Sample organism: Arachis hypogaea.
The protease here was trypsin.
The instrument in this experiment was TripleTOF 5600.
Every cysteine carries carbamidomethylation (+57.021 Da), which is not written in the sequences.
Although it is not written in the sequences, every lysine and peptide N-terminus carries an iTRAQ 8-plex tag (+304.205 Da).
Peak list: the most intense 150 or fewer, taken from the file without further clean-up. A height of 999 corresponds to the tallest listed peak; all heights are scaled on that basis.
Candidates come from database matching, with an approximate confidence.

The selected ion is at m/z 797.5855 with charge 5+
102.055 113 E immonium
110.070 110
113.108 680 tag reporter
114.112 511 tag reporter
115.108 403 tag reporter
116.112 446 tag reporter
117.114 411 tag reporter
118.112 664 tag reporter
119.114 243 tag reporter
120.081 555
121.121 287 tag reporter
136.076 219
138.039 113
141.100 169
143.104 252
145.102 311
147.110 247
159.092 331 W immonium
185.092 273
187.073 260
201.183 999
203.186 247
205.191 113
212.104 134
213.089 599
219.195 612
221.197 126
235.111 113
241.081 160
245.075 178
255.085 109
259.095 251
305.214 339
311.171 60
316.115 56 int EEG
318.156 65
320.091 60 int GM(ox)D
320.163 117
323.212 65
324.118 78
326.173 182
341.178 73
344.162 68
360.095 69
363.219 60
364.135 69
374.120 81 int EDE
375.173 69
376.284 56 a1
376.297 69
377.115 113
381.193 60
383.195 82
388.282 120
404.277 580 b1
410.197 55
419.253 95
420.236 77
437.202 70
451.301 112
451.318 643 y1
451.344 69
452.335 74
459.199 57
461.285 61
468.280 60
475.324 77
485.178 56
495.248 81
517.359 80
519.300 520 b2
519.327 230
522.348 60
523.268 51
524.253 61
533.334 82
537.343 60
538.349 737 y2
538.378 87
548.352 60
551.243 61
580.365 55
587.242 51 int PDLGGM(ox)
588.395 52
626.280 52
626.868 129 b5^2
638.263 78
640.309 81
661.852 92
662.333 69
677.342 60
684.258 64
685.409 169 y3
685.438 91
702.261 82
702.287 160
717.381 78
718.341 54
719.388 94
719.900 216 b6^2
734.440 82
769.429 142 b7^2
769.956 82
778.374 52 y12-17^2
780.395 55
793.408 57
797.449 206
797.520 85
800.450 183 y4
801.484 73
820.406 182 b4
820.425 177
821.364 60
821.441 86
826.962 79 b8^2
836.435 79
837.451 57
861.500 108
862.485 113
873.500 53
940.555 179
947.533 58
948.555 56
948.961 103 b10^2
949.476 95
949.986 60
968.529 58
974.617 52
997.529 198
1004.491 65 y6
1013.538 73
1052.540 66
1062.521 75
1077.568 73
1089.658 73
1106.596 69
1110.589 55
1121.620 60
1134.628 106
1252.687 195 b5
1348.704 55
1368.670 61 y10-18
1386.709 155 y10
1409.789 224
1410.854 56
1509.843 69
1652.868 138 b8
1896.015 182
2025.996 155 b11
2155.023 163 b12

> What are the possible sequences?
VDWDKWVDEDEEEGAGEPDLGGM(ox)DFSK [confident, 99%]